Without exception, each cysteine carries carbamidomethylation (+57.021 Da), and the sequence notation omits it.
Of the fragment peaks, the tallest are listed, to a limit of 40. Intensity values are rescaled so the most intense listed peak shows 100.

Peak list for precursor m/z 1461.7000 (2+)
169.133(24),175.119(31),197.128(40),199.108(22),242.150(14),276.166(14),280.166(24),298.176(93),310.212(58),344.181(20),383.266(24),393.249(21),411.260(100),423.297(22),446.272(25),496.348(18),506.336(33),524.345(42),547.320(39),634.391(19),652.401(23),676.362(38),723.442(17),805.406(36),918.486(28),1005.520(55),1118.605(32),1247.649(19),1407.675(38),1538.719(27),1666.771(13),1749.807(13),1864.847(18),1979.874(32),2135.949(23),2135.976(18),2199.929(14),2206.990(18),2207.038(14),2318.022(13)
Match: TPVLLQAGVDDM[Oxidation]QMCELSLEETGLTR (confidence 99%)
Modified residues: oxidation on M12
Chemical formula: C121H204N32O45S3
Calculated monoisotopic mass: 2921.3820 Da
Matched intensity: 93%
Bond coverage: 19 of 25
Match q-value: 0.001
Peak assignments:
internal-PV-CO	169.133
y1	175.119
internal-PV	197.128
b2	199.108
internal-LQ	242.150
y2	276.166
b3-H2O	280.166
b3	298.176
internal-PVL	310.212
a4	383.266
b4-H2O	393.249
b4	411.260
internal-PVLL	423.297
y4	446.272
a5	496.348
b5-H2O	506.336
b5	524.345
y5	547.320
b6-H2O	634.391
b6	652.401
y6	676.362
b7	723.442
y7	805.406
y8	918.486
y9	1005.520
y10	1118.605
y11	1247.649
y12	1407.675
y13	1538.719
y14	1666.771
y15-CH4SO	1749.807
y16-CH4SO	1864.847
y17-CH4SO	1979.874
y19-CH4SO	2135.949
y20-CH4SO	2206.990

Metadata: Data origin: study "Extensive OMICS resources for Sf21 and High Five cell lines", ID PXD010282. The study covers Spodoptera frugiperda and Trichoplusia ni. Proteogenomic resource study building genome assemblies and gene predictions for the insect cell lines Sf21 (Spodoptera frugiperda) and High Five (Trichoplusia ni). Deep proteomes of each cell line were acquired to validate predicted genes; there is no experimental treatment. Sample details: strain: Sf21; material: cells; extract: tryptic peptides, high pH reversed-phase prefractionated; method: MaxQuant Andromeda peak list, HCD FTMS. Enzyme: trypsin. The software merged each recognised isotope cluster into one peak at charge 1.